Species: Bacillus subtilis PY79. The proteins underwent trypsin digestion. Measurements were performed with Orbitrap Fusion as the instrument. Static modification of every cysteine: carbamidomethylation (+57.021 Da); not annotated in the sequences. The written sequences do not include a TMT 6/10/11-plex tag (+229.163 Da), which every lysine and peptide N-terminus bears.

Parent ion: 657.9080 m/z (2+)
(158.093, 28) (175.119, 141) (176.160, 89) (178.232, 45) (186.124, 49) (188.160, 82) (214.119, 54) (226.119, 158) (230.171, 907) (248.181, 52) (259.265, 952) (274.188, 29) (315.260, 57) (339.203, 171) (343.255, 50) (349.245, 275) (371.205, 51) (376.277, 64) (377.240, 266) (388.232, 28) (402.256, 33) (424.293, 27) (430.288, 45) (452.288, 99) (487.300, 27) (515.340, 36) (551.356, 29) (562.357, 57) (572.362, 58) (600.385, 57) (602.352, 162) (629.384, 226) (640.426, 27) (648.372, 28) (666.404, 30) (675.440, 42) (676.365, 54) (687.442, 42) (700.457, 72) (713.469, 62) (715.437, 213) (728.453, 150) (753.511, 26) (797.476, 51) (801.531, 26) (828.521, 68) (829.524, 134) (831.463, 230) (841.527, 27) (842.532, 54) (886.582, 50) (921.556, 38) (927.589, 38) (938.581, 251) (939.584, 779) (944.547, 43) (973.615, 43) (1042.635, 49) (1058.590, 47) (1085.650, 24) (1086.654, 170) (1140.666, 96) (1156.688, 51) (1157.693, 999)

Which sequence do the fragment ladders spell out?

The precursor at m/z 657.9080, charge 2+, has a neutral mass of 1313.801 Da.

From the C-terminus, the y series, with water plus one proton (19.018) as its origin:
y1 175.119: +156.101 = R
y2 274.188: +99.069 = V
y3 388.232: +114.044 = N
y4 487.300: +99.068 = V
y5 600.385: +113.085 = L/I
y6 713.469: +113.084 = L/I
y7 841.527: +128.058 = Q
y8 938.581: +97.054 = P
Remainder from the last y ion to MH+: 376.23 = F with the terminal +229.16

b ions: N-terminus first, starting mass one proton (1.007):
b1 377.240: +376.233 = F with the terminal +229.16
b3 602.352: +225.112 = a gap consistent with P + Q
b4 715.437: +113.085 = L/I
b5 828.521: +113.084 = L/I
b6 927.589: +99.068 = V
End of the b ladder to MH+ - H2O: 369.21 = an unassigned stretch

The matched sequence, FPQLLVNVR, has a theoretical mass of 1313.802 Da. The masses do not tell L from I, so that choice is not read from the ladders.

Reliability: 99%
Assigned peaks:
y1-NH3: 158.093
y1: 175.119
intact tag: 230.171
y2: 274.188
PQL internal: 339.203
a1: 349.245
y3-NH3: 371.205
b1: 377.240
y3: 388.232
PQLL internal: 452.288
y4: 487.300
PQLLV internal: 551.356
y5: 600.385
b3: 602.352
a4: 687.442
y6: 713.469
b4: 715.437
b5: 828.521
y7: 841.527
y8-NH3: 921.556
b6: 927.589
y8: 938.581